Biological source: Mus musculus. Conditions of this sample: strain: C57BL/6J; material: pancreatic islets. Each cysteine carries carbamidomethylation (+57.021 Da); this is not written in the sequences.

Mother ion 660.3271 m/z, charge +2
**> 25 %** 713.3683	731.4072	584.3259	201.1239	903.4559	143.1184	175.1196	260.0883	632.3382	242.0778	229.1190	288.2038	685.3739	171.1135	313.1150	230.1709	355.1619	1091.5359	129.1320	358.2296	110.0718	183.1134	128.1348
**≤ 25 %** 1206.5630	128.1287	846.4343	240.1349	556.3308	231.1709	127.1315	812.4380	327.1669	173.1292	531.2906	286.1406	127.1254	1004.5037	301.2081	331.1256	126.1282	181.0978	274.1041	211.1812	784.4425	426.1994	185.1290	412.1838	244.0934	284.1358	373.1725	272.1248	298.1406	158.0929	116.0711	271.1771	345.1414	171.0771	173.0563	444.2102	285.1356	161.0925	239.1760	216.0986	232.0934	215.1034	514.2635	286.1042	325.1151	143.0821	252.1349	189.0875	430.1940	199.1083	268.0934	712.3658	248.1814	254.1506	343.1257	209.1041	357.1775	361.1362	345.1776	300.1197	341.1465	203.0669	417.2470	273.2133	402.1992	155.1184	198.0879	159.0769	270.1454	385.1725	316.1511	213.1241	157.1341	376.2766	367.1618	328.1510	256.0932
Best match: IDSTGN[Deamidated]VTNELR, probability 99%
Modified residues: deamidation on N6; Molecular formula: C53H90N16O23; Precursor mass error: +2.4 ppm; Source protein: Attractin (Atrn, Q9WU60); Position in protein: 410-421; Species: Mus musculus; Observed mass: 1318.640 Da; Stretches of unproven order: none
Ion assignments:
y1 +R	175.1196
y2 +L	288.2038
y3 +E	417.2470
y4 +N	531.2906
y5 +T	632.3382
y6 +V	731.4072
y7 +N[Deamidated]	846.4343
y8 +G	903.4559
y9 +T	1004.5037
y10 +S	1091.5359
y11 +D	1206.5630
b2 +ID	229.1190
b3 +S	316.1511
y1-NH3	158.0929
y2-NH3	271.1771
y4-NH3	514.2635
b3-H2O	298.1406
a2	201.1239
internal TGN[Deamidated]-H2O	256.0932
internal GN[Deamidated]V	272.1248
internal TGN[Deamidated]	274.1041
internal TNE	345.1414
internal NEL	357.1775
internal DSTG	361.1362
internal TGN[Deamidated]V	373.1725
internal N[Deamidated]VTN	430.1940
internal VTNE	444.2102